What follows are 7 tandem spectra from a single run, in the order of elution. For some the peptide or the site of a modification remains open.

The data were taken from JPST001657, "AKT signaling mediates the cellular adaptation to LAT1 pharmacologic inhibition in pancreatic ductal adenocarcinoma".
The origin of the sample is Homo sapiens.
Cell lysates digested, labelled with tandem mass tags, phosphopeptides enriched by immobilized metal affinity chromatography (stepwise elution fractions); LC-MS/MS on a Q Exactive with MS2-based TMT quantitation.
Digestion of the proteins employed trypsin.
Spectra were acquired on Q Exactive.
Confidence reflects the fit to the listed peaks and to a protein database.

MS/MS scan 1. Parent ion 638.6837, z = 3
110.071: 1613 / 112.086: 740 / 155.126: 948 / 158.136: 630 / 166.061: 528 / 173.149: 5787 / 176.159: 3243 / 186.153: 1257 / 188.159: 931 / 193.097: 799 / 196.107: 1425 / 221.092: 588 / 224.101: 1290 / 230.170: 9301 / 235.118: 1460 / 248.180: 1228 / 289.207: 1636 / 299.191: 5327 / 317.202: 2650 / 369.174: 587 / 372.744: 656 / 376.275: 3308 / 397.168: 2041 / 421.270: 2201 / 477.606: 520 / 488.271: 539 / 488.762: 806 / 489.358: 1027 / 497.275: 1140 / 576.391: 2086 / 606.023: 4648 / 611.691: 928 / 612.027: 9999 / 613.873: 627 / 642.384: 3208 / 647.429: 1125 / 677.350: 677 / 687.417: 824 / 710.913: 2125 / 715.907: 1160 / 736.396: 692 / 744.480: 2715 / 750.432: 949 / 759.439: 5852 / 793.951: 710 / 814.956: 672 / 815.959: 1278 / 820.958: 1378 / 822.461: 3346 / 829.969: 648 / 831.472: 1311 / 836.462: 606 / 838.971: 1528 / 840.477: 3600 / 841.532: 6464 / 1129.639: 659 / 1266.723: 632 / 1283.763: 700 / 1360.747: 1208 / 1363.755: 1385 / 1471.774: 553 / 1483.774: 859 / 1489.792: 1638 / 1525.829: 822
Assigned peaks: 376.28 = y1 +K[TMT6plex], 489.36 = y2 +L, 576.39 = y3 +S, 647.43 = y4 +A, 744.48 = y5 +P, 372.74 = y5 2+, 841.53 = y6 +P, 421.27 = y6 2+, 613.87 = y9 2+ +QTR, 1283.76 = y10 +G, 642.38 = y10 2+, 710.91 = y11 2+ +H, 759.44 = y12 2+ +P, 397.17 = b1 +[TMT6plex]-S[Phospho], 1266.72 = y10-NH3, 750.43 = y12-H2O 2+, 488.27 = b7-H3PO4 2+, 369.17 = a1, 606.02 = precursor-H3PO4 3+, 677.35 = internal PHGQTR, 110.07 = immonium H, 112.09 = immonium R-NH3, 230.17 = whole tag
Ranked matches: {"[TMT6plex]-S[Phospho]PHGQTRPPASLK[TMT6plex]": "99%"}
Mass error: +0.1 ppm | Share of listed intensity explained: 44% | Backbone bonds with an ion: 10 of 12 | Order not shown by the fragments: Q5-R7

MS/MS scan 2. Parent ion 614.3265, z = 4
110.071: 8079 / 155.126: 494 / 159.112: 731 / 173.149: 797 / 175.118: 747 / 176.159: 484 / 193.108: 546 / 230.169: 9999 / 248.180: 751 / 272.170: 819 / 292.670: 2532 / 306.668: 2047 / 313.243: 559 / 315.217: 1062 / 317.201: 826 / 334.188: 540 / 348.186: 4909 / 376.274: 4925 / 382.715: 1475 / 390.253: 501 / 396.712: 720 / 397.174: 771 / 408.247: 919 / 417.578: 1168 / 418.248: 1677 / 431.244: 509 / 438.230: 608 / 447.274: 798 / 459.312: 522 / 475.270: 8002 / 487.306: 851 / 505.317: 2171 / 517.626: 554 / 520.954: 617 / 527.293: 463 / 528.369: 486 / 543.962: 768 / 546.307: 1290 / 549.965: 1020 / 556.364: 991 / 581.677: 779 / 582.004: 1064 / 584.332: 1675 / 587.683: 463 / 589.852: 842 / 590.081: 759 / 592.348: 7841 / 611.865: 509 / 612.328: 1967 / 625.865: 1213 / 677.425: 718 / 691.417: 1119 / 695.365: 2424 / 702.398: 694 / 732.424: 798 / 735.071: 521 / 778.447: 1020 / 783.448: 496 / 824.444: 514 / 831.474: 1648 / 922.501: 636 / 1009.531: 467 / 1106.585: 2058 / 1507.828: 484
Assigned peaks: 376.27 = y1 +K[TMT6plex], 505.32 = y2 +E, 592.35 = y3 +S, 691.42 = y4 +V, 778.45 = y5 +S, 922.50 = y7 +GS, 1009.53 = y8 +S, 1106.59 = y9 +P, 732.42 = y10 2+ +K[TMT6plex], 831.47 = y12 2+ +PT, 317.20 = b1 +[TMT6plex]-S, 418.25 = b2 +T, 475.27 = b3 +G, 612.33 = b4 +H, 306.67 = b4 2+, 397.17 = b5 2+ +T[Phospho], 487.31 = y2-H2O, 695.37 = b5-H3PO4, 348.19 = b5-H3PO4 2+, 396.71 = b6-H3PO4 2+, 625.87 = b8-H3PO4 2+, 390.25 = a2, 447.27 = a3, 584.33 = a4, 459.31 = internal TK[TMT6plex], 556.36 = internal PTK[TMT6plex], 110.07 = immonium H, 230.17 = whole tag
Ranked matches: {"[TMT6plex]-STGHT[Phospho]PTK[TMT6plex]PSGSSVSEK[TMT6plex]": "99%"}
Mass error: -0.1 ppm | Share of listed intensity explained: 72% | Backbone bonds with an ion: 14 of 16 | Order not shown by the fragments: P6-T7, G11-S12

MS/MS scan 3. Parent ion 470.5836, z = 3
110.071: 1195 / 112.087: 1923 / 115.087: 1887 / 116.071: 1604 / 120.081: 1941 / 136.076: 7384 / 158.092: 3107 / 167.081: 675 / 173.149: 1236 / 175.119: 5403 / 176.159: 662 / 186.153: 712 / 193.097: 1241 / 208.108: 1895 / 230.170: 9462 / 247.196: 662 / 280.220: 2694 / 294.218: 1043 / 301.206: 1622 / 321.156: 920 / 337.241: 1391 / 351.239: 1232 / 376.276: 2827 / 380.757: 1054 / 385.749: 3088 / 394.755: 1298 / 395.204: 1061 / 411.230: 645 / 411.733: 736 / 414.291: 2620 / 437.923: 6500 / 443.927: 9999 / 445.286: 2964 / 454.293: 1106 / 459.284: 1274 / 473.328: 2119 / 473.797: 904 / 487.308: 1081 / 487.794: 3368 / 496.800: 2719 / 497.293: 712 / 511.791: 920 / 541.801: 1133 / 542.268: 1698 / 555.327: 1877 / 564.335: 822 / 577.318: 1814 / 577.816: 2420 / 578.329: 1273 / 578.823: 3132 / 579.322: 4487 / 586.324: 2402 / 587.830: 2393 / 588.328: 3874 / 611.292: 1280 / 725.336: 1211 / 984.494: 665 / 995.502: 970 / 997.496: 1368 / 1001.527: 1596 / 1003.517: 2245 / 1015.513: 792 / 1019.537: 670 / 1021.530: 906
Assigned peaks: 175.12 = y1 +R, 395.20 = y3 +GY, 542.27 = y4 +F, 294.22 = b1 2+ +[TMT6plex]-K[TMT6plex], 351.24 = b2 2+ +N, 158.09 = y1-NH3, 321.16 = y2-NH3, 611.29 = y5-H3PO4, 725.34 = y6-H3PO4, 385.75 = b3-H3PO4 2+, 459.28 = b4-H3PO4 2+, 487.79 = b5-H3PO4 2+, 437.92 = precursor-H3PO4 3+, 112.09 = immonium R-NH3, 120.08 = immonium F, 136.08 = immonium Y, 230.17 = whole tag
Ranked matches: {"[TMT6plex]-K[TMT6plex]NS[Phospho]FGYR": "98%"}
Mass error: +1.4 ppm | Share of listed intensity explained: 38% | Backbone bonds with an ion: 5 of 6 | Order not shown by the fragments: G5-Y6

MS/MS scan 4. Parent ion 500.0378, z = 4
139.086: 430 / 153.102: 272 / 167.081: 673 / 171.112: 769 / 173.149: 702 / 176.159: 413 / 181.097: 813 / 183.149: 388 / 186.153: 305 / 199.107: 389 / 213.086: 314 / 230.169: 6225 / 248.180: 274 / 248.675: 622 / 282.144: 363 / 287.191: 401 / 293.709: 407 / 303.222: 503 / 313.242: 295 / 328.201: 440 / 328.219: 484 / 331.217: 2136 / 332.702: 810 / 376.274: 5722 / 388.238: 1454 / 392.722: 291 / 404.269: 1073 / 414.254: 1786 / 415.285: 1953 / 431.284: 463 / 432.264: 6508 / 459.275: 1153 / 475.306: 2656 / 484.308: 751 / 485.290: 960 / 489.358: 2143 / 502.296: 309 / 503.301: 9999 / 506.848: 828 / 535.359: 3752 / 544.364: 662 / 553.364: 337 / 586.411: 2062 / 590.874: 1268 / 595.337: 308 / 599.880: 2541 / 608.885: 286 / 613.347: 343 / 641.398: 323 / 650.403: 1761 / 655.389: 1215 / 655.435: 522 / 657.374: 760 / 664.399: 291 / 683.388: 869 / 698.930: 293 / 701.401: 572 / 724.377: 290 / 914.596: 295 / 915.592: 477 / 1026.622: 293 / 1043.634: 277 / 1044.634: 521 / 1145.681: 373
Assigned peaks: 376.27 = y1 +K[TMT6plex], 489.36 = y2 +L, 586.41 = y3 +P, 293.71 = y3 2+, 331.22 = b1 +[TMT6plex]-T, 432.26 = b2 +T, 503.30 = b3 +A, 701.40 = b5 +PT, 655.44 = y4-H3PO4, 328.22 = y4-H3PO4 2+, 506.85 = y5-H3PO4 2+, 535.36 = y6-H3PO4 2+, 599.88 = y7-H3PO4 2+, 650.40 = y8-H3PO4 2+, 698.93 = y9-H3PO4 2+, 414.25 = b2-H2O, 485.29 = b3-H2O, 683.39 = b5-H2O, 657.37 = b9-H3PO4 2+, 303.22 = a1, 404.27 = a2, 475.31 = a3, 171.11 = internal PT-CO, 181.10 = internal PT-H2O, 199.11 = internal PT, 415.29 = internal GK[TMT6plex], 230.17 = whole tag
Ranked matches: {"[TMT6plex]-TTAPTEGK[TMT6plex]S[Phospho]PLK[TMT6plex]": "99%"}
Mass error: +0.3 ppm | Share of listed intensity explained: 76% | Backbone bonds with an ion: 7 of 11 | Order not shown by the fragments: P4-T5, E6-S9

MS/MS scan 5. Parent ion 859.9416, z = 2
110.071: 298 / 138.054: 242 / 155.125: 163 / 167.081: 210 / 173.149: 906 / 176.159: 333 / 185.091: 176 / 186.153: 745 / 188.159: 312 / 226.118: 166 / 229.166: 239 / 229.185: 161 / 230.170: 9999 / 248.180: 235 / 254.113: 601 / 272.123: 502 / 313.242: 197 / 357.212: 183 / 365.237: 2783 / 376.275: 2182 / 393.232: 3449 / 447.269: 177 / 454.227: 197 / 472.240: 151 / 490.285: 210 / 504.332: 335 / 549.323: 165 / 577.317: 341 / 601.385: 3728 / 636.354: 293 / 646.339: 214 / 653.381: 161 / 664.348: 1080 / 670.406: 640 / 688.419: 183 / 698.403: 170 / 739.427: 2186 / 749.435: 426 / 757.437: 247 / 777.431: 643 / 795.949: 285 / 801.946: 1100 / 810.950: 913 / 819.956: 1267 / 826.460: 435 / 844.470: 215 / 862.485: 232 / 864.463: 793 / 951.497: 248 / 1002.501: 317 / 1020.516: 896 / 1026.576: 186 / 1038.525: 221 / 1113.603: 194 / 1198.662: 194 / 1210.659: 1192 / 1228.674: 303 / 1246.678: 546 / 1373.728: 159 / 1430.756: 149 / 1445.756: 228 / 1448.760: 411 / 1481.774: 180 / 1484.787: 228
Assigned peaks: 376.28 = y1 +K[TMT6plex], 504.33 = y2 +Q, 601.39 = y3 +P, 393.23 = b1 +[TMT6plex]-Y, 490.29 = b2 +P, 577.32 = b3 +S, 664.35 = b4 +S, 777.43 = b5 +I, 864.46 = b6 +S, 951.50 = b7 +S, 670.41 = y4-H3PO4, 757.44 = y5-H3PO4, 844.47 = y6-H3PO4, 1228.67 = y10-H3PO4, 646.34 = b4-H2O, 1020.52 = b8-H3PO4, 365.24 = a1, 549.32 = a3, 636.35 = a4, 749.44 = a5, 810.95 = precursor-H3PO4 2+, 167.08 = internal PS-H2O, 185.09 = internal PS, 226.12 = internal PQ, 254.11 = internal PSS-H2O, 272.12 = internal PSS, 472.24 = internal PSSIS, 230.17 = whole tag
Ranked matches: {"[TMT6plex]-YPSSISSS[Phospho]PQK[TMT6plex]": "95%"}
Mass error: -0.4 ppm | Share of listed intensity explained: 69% | Backbone bonds with an ion: 10 of 10 | Order not shown by the fragments: none

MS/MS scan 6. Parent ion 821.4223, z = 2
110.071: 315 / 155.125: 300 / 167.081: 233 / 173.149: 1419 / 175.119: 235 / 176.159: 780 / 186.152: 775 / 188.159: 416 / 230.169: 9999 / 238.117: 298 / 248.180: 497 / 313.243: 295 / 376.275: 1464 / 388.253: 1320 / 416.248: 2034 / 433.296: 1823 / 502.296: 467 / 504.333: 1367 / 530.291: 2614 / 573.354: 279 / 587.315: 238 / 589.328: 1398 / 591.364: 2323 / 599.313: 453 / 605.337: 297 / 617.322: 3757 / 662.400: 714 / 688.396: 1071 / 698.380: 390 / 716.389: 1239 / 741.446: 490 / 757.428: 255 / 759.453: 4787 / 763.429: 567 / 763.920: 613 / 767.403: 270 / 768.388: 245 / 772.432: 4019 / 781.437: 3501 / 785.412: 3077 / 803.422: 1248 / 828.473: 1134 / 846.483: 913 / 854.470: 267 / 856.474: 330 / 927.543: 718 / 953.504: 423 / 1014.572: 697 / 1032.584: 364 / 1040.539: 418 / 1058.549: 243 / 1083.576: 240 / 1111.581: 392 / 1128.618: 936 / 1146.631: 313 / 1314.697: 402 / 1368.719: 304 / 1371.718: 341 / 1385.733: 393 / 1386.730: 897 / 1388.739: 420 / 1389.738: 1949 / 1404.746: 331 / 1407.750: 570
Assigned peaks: 376.28 = y1 +K[TMT6plex], 433.30 = y2 +G, 504.33 = y3 +A, 591.36 = y4 +S, 662.40 = y5 +A, 759.45 = y6 +P, 416.25 = b1 +[TMT6plex]-W, 530.29 = b2 +N, 617.32 = b3 +S, 716.39 = b4 +V, 573.35 = y4-H2O, 741.45 = y6-H2O, 828.47 = y7-H3PO4, 927.54 = y8-H3PO4, 1014.57 = y9-H3PO4, 1128.62 = y10-H3PO4, 599.31 = b3-H2O, 698.38 = b4-H2O, 785.41 = b5-H3PO4, 953.50 = b7-H3PO4, 1040.54 = b8-H3PO4, 388.25 = a1, 502.30 = a2, 589.33 = a3, 688.40 = a4, 772.43 = precursor-H3PO4 2+, 230.17 = whole tag
Ranked matches: {"[TMT6plex]-WNSVS[Phospho]PASAGK[TMT6plex]": "99%"}
Mass error: -1.7 ppm | Share of listed intensity explained: 70% | Backbone bonds with an ion: 10 of 10 | Order not shown by the fragments: none

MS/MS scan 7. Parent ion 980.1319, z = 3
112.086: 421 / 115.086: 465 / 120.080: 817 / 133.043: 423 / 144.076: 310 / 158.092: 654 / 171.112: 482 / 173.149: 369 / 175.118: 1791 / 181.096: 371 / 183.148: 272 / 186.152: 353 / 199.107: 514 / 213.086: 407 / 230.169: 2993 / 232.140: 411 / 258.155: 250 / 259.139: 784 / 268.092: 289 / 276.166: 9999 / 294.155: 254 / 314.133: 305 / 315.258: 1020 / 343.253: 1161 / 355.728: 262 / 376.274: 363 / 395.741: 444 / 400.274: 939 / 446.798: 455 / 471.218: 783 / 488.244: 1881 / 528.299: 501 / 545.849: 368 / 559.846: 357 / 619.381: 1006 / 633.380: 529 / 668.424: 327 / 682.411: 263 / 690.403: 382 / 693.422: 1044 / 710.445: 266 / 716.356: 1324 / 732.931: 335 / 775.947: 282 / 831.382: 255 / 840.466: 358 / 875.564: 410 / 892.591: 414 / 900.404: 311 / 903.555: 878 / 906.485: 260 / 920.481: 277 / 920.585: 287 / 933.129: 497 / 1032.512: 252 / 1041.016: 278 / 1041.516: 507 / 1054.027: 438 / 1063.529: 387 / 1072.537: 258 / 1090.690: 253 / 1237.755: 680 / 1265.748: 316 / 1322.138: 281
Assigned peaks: 175.12 = y1 +R, 276.17 = y2 +T, 488.24 = y4 +PD, 716.36 = y6 +VE, 831.38 = y7 +D, 343.25 = b1 +[TMT6plex]-L, 400.27 = b2 +G, 710.45 = b5 +PGR, 355.73 = b5 2+, 920.59 = b7 +PL, 559.85 = b9 2+ +PT, 1265.75 = b10 +F, 633.38 = b10 2+, 775.95 = b13 2+ +PTS, 840.47 = b14 2+ +E, 920.48 = b15 2+ +C[Carbamidomethyl], 158.09 = y1-NH3, 258.16 = y2-H2O, 259.14 = y2-NH3, 471.22 = y4-NH3, 900.40 = y8-H3PO4, 693.42 = b5-NH3, 395.74 = b6-NH3 2+, 903.56 = b7-NH3, 315.26 = a1, 892.59 = a7, 1237.76 = a10, 171.11 = internal PT-CO, 181.10 = internal PT-H2O, 199.11 = internal PT, 213.09 = internal PD, 314.13 = internal PDT, 112.09 = immonium R-NH3, 120.08 = immonium F, 133.04 = immonium C(cam), 230.17 = whole tag
Ranked matches: {"[TMT6plex]-LGPGRPLPTFPTSEC[Carbamidomethyl]TS[Phospho]DVEPDTR": "80%", "[TMT6plex]-LGPGRPLPTFPTSEC[Carbamidomethyl]T[Phospho]SDVEPDTR": "20%"}